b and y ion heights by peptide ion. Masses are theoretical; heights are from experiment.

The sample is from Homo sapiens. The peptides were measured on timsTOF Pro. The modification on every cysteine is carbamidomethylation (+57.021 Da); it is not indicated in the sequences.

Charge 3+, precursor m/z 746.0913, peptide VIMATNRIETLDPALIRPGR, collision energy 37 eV
356.235 6562 [y6^2]
440.280 10000 [y8^2]
604.859 6377 [y11^2]
1028.556 2188 [b9]
1107.663 2812 [y10]
1129.603 4688 [b10]
1357.714 2312 [b12]

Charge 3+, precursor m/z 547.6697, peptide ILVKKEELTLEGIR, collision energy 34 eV
227.175 3662 [b2]
345.224 2964 [y3]
474.267 2058 [y4]
587.351 10000 [y5]
594.335 4609 [y10^2]
658.383 4280 [y11^2]
688.399 3579 [y6]
707.917 4280 [y12^2]
711.476 1152 [b6]
764.459 2222 [y13^2]
801.483 2263 [y7]
840.519 2551 [b7]
930.525 1152 [y8]
1059.568 2305 [y9]
1187.663 3745 [y10]

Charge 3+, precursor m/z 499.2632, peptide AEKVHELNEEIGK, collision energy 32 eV
446.261 8472 [y4]
461.243 8569 [b8^2]
534.770 9795 [y9^2]
575.304 7856 [y5]
689.346 5918 [y6]
694.352 10000 [b6]
802.430 2245 [y7]
931.473 5508 [y8]

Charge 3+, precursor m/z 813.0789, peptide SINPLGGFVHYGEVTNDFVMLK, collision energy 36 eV
315.166 8491 [b3]
391.237 3105 [y3]
412.219 2252 [b4]
490.306 2830 [y4]
525.303 2637 [b5]
582.325 1621 [b6]
637.374 1593 [y5]
708.347 6948 [y12^2]
752.401 989 [y6]
776.877 3132 [y13^2]
786.414 1318 [b8]
826.411 3076 [y14^2]
866.444 2390 [y7]
899.945 2390 [y15^2]
900.931 1951 [b17^2]
928.456 1648 [y16^2]
956.967 4697 [y17^2]
967.492 2252 [y8]
1013.509 2362 [y18^2]
1022.542 1538 [b10]
1062.035 10000 [y19^2]
1066.560 247 [y9]
1089.520 2720 [b20^2]
1119.057 4807 [y20^2]
1195.603 1841 [y10]
1252.624 2390 [y11]
1371.669 549 [b13]
1552.746 1373 [y13]

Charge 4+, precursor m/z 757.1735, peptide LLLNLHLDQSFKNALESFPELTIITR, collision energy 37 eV
227.175 7852 [b2]
389.251 741 [y3]
423.258 9331 [y7^2]
471.785 5186 [y8^2]
502.335 6074 [y4]
545.319 7925 [y9^2]
603.382 5405 [y5]
704.445 6074 [b6]
716.466 7036 [y6]
817.529 3999 [b7]
845.509 3704 [y7]
925.512 10000 [b16^2]
932.556 4592 [b8]
942.562 6001 [y8]
969.028 5557 [b17^2]
1042.562 6963 [b18^2]
1060.615 3853 [b9]
1089.630 3555 [y9]

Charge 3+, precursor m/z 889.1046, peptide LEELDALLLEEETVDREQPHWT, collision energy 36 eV
372.177 10000 [b3]
485.261 5933 [b4]
540.257 4238 [y4]
584.281 4067 [y9^2]
600.288 4067 [b5]
671.325 3672 [b6]
763.847 3899 [y12^2]
784.409 4575 [b7]
828.368 3784 [y13^2]
884.910 4746 [y14^2]
897.493 2656 [b8]
941.453 4124 [y15^2]
953.459 3220 [y7]
997.995 5366 [y16^2]
999.499 3899 [b17^2]
1033.513 4519 [y17^2]
1063.529 6611 [b18^2]
1091.027 7739 [y18^2]
1139.619 3220 [b10]
1147.569 4802 [y19^2]
1212.090 6157 [y20^2]
1397.705 3560 [b12]

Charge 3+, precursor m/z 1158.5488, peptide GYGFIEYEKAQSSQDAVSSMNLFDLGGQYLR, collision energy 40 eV
278.114 9541 [b3]
636.346 2213 [y5]
667.309 3740 [b6]
693.368 4426 [y6]
937.434 7021 [b17^2]
1068.547 687 [y9]
1158.547 10000 [b10]
1158.550 6948 [y21^2]

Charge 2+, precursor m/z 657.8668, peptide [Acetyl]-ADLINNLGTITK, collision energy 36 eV
229.082 7197 [b2]
342.166 10000 [b3]
973.568 8726 [y9]
1086.652 3630 [y10]
1201.679 3184 [y11]